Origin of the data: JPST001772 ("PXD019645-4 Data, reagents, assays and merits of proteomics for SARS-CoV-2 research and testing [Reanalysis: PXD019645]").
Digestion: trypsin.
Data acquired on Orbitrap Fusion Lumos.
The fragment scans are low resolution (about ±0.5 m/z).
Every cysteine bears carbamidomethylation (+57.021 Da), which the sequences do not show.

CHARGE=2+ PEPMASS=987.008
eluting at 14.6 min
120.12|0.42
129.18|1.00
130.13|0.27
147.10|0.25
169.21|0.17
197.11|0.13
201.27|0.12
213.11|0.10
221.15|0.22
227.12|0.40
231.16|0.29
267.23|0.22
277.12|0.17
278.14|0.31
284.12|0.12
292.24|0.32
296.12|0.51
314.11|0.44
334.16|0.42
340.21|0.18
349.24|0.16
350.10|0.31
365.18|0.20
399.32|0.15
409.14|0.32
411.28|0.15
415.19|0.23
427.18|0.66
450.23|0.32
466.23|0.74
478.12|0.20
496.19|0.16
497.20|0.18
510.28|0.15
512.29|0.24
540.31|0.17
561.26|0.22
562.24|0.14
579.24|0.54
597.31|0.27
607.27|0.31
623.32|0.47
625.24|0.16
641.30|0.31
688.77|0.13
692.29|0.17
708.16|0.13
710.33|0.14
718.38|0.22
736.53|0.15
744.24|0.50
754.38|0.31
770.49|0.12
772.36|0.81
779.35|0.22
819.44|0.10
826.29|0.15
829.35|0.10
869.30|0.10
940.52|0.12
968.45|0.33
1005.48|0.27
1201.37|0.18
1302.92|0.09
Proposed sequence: KYGEFFPVPESILTSMK (very high)
Elemental formula: C93H141N19O26S
Monoisotopic mass: 1972.0016 Da
Matched intensity: 47%
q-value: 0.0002
Ions assigned:
120.12  F immonium
129.18  y1-H2O
147.10  y1
278.14  y2
292.24  b2
349.24  b3
365.18  y3
450.23  a4
466.23  y4
478.12  b4
561.26  y5-H2O
579.24  y5
597.31  a5
607.27  b5-H2O
625.24  b5
641.30  b11++
692.29  y6
754.38  b6-H2O or b13++
772.36  b6
779.35  y7
869.30  b7
940.52  a8
968.45  b8
1005.48  y9